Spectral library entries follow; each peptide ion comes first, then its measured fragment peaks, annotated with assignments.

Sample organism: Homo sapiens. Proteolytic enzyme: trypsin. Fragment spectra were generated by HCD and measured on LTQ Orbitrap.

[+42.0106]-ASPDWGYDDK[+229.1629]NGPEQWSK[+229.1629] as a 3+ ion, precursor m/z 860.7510
1. 101.07 | 0.05 <immonium Q>
2. 120.08 | 0.07
3. 136.08 | 0.16 <immonium Y>
4. 157.10 | 0.04 <internal SP-CO>
5. 159.09 | 0.33 <immonium W>
6. 173.50 | 0.18
7. 175.12 | 0.06
8. 185.09 | 0.15 <internal SP>
9. 201.12 | 0.05
10. 213.08 | 0.05
11. 213.09 | 0.66 <internal PD>
12. 227.10 | 0.05 <internal PE>
13. 230.17 | 0.46 <tag ion>
14. 240.10 | 0.06
15. 252.13 | 0.06
16. 274.12 | 0.06 <internal WS>
17. 280.13 | 0.04 <b3-H2O>
18. 300.12 | 0.32 <internal SPD>
19. 355.16 | 0.06 <internal PEQ>
20. 371.17 | 0.17
21. 376.28 | 0.51 <y1>
22. 395.15 | 0.21 <b4-H2O>
23. 399.17 | 0.20 <internal PDW>
24. 413.17 | 0.06 <b4>
25. 456.19 | 0.13 <internal PDWG>
26. 458.20 | 0.10
27. 463.27 | 0.05
28. 463.31 | 1.00 <y2>
29. 478.31 | 0.04
30. 502.27 | 0.05 <y6++>
31. 649.39 | 0.79 <y3>
32. 760.42 | 0.14 <y4-NH3>
33. 766.43 | 0.35 <y9++>
34. 777.45 | 0.28 <y4>
35. 809.11 | 0.06
36. 815.43 | 0.06 <y10-NH3++>
37. 815.94 | 0.07 <y10-NH3++ isotope>
38. 823.94 | 0.23 <y10++>
39. 828.11 | 0.07
40. 834.11 | 0.05
41. 872.45 | 0.06 <y11-H2O++>
42. 873.45 | 0.14
43. 881.46 | 0.30 <y11++>
44. 906.49 | 0.05 <y5>
45. 922.44 | 0.12
46. 954.99 | 0.04
47. 962.99 | 0.14 <y12++>
48. 979.46 | 0.05
49. 982.99 | 0.12 <y13-NH3++>
50. 983.50 | 0.24 <y13-NH3++ isotope>
51. 991.50 | 0.58 <y13++>
52. 1003.54 | 0.16 <y6>
53. 1020.50 | 0.04
54. 1057.54 | 0.05
55. 1060.56 | 0.21 <y7>
56. 1076.03 | 0.05 <y14-NH3++>
57. 1076.53 | 0.13 <y14-NH3++ isotope>
58. 1084.54 | 0.16 <y14++>
59. 1085.05 | 0.24 <y14++ isotope>
60. 1113.54 | 0.04
61. 1125.54 | 0.04
62. 1142.55 | 0.18
63. 1174.60 | 0.04 <y8>
64. 1175.61 | 0.05
Estimated confidence: almost certain

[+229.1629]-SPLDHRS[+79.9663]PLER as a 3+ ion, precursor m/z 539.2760
1. 102.05 | 0.07 <immonium E>
2. 110.07 | 0.11 <immonium H>
3. 112.09 | 0.10 <immonium R-NH3>
4. 136.06 | 0.05
5. 149.04 | 0.12
6. 167.06 | 0.09
7. 173.51 | 0.07
8. 175.12 | 0.29 <y1>
9. 223.06 | 0.07
10. 230.17 | 0.36 <tag ion>
11. 272.17 | 0.05
12. 281.05 | 0.14
13. 282.05 | 0.12
14. 283.05 | 0.17
15. 299.06 | 0.31
16. 300.06 | 0.34
17. 301.06 | 0.45
18. 317.20 | 0.20 <b1>
19. 346.97 | 0.10
20. 361.03 | 0.10
21. 363.19 | 0.06
22. 376.27 | 0.42
23. 384.21 | 0.08
24. 416.04 | 0.06
25. 417.03 | 0.21
26. 418.03 | 0.27
27. 430.23 | 0.08
28. 438.74 | 0.81 <y7-H3PO4++>
29. 447.75 | 0.46
30. 468.27 | 0.09 <b6++>
31. 473.33 | 0.21
32. 483.27 | 0.13
33. 487.73 | 0.24 <y7++>
34. 490.79 | 0.05
35. 499.34 | 0.05 <a3>
36. 500.61 | 0.11
37. 500.94 | 0.12
38. 502.78 | 0.18 <b7-H3PO4++>
39. 506.11 | 0.10
40. 506.28 | 0.05
41. 506.62 | 0.58 <precursor-H3PO4+++>
42. 506.95 | 0.61 <precursor-H3PO4+++ isotope>
43. 512.62 | 0.15
44. 512.95 | 0.18
45. 514.30 | 0.29 <y4>
46. 523.34 | 0.05
47. 527.34 | 0.06 <b3>
48. 529.34 | 0.09
49. 530.82 | 0.38
50. 533.27 | 0.06 <precursor-H2O+++>
51. 544.36 | 0.06
52. 583.32 | 0.13 <y5-H3PO4>
53. 601.33 | 0.06 <y10-H3PO4++>
54. 641.37 | 0.07
55. 642.36 | 1.00 <b4>
56. 672.36 | 0.06 <b10-H3PO4++>
57. 681.37 | 0.07
58. 681.87 | 0.07
59. 682.36 | 0.05
60. 682.86 | 0.06
61. 903.51 | 0.05
62. 906.52 | 0.05
63. 921.52 | 0.07
64. 924.53 | 0.06
Estimated confidence: almost certain

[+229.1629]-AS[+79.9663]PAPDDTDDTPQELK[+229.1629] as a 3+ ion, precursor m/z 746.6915
1. 115.09 | 0.13
2. 159.09 | 0.25
3. 173.51 | 0.15
4. 185.06 | 0.17
5. 187.14 | 0.14
6. 189.09 | 0.07 <internal DT-CO>
7. 198.12 | 0.12 <internal PQ-CO>
8. 202.08 | 0.13
9. 212.07 | 0.11
10. 213.05 | 0.10
11. 213.09 | 0.07 <internal PD>
12. 215.14 | 0.09
13. 217.08 | 0.14 <internal DT>
14. 226.12 | 0.54 <internal PQ>
15. 230.08 | 0.70
16. 230.17 | 0.26 <tag ion>
17. 258.11 | 0.10 <internal QE>
18. 261.16 | 0.11
19. 301.21 | 0.09 <b1>
20. 314.10 | 0.07 <internal DDT-H2O>
21. 328.11 | 0.17 <internal PDD>
22. 332.11 | 0.08 <internal DDT>
23. 343.16 | 0.10
24. 355.16 | 0.21 <internal PQE>
25. 364.73 | 0.18 <y4-H2O++>
26. 370.23 | 0.48 <b2-H3PO4>
27. 376.28 | 1.00 <y1>
28. 409.17 | 0.16
29. 413.75 | 0.18 <y5-NH3++>
30. 422.26 | 0.72 <y5++>
31. 426.20 | 0.17
32. 429.16 | 0.07 <internal PDDT>
33. 468.21 | 0.25 <b2>
34. 489.36 | 0.80 <y2>
35. 510.32 | 0.07
36. 526.18 | 0.07
37. 538.32 | 0.34 <b4-H3PO4>
38. 544.19 | 0.13 <internal PDDTD>
39. 600.39 | 0.11 <y3-H2O>
40. 608.30 | 0.24 <a4>
41. 618.40 | 0.83 <y3>
42. 636.29 | 0.83 <b4>
43. 641.20 | 0.09
44. 645.27 | 0.08
45. 658.41 | 0.15
46. 659.21 | 0.20 <internal PDDTDD>
47. 695.79 | 0.11
48. 704.32 | 0.10
49. 729.43 | 0.22 <y4-NH3>
50. 750.39 | 0.09 <b6-H3PO4>
51. 756.37 | 0.07
52. 843.51 | 0.98 <y5>
53. 848.37 | 0.11 <b6>
54. 865.42 | 0.14 <b7-H3PO4>
55. 876.36 | 0.07
56. 963.40 | 0.13 <b7>
57. 987.40 | 0.12
58. 1070.44 | 0.12
59. 1081.50 | 0.09 <b9-H3PO4>
60. 1103.56 | 0.07
61. 1196.53 | 0.12 <b10-H3PO4>
62. 1279.57 | 0.07
63. 1289.51 | 0.07
64. 1377.53 | 0.09 <b11-H2O>
Estimated confidence: almost certain